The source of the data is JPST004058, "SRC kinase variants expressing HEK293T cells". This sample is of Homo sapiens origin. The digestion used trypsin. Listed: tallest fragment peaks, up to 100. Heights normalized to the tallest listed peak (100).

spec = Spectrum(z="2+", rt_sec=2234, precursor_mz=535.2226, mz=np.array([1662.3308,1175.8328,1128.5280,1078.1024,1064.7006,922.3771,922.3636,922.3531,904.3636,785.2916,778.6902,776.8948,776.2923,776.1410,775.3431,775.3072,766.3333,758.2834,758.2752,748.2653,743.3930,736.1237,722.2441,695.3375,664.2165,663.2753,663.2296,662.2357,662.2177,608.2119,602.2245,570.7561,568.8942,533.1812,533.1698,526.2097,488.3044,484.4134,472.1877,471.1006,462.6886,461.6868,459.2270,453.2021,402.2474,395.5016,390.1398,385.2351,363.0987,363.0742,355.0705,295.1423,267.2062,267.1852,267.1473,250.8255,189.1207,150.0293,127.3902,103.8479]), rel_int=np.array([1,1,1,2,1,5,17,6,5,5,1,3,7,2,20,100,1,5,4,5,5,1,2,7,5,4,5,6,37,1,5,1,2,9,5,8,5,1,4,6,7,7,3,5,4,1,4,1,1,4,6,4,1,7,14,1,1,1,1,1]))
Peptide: FFLEY(ph)DR, probability 95%
Formula: C48H65N10O16P
Source protein: Activating molecule in BECN1-regulated autophagy protein 1 (AMBRA1, Q9C0C7)
Observed mass: 1068.431 Da
Order not shown by the fragments: Y5-R7
Peaks accounted for: 267.1473 a2, 295.1423 b2, 461.6868 y6 2+, 526.2097 prec-H2O 2+, 533.1812 y3, 662.2177 y4, 758.2752 y5-NH3, 775.3072 y5, 904.3636 y6-H2O, 922.3771 y6